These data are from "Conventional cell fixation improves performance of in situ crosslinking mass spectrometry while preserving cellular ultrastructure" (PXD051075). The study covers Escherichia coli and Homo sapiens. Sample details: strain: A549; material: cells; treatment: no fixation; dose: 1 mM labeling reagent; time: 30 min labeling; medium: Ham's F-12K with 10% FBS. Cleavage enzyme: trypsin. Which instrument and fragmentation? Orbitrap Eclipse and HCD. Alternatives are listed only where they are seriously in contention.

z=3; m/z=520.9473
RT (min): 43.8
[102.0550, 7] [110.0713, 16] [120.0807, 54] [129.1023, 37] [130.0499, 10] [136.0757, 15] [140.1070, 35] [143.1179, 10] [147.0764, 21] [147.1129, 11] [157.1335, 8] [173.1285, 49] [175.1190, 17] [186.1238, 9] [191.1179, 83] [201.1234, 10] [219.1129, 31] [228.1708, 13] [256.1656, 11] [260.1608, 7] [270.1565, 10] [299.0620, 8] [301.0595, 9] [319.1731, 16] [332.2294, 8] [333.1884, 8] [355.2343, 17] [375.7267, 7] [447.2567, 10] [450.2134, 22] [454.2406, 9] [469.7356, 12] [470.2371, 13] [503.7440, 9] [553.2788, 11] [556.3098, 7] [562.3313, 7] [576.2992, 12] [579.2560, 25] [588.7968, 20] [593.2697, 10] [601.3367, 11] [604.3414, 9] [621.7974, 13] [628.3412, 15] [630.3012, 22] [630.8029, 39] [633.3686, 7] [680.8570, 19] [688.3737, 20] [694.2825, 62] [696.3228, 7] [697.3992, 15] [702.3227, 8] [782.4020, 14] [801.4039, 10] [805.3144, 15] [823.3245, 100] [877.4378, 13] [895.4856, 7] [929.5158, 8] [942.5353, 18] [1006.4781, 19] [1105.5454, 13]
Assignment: TVK[+56.0262]AVEDEATKGTR
Certainty: highly likely, 90%
Modifications: propionylation on K3
Monoisotopic mass: 1559.8155 Da
Precursor error: +2.9 ppm
Matched intensity: 19%
Bond coverage: 9 of 13
Protein: Talin-1 (TLN1, Q9Y490)
Protein positions: 2131-2144
Protein's organism: Homo sapiens
Order not fixed by the main ion series: T1-V2, D7-E8, T10-K11, G12-T13
Fragment assignments:
ion	m/z
y1+	175.1190
y3+	333.1884
y5+	562.3313
y6+	633.3686
y8+	877.4378
y9+	1006.4781
y9++	503.7440
y10+	1105.5454
y10++	553.2788
y11++	588.7968
y12++	680.8570
y12+++	454.2406
b2+	201.1234
a2+	173.1285
immonium E	102.0550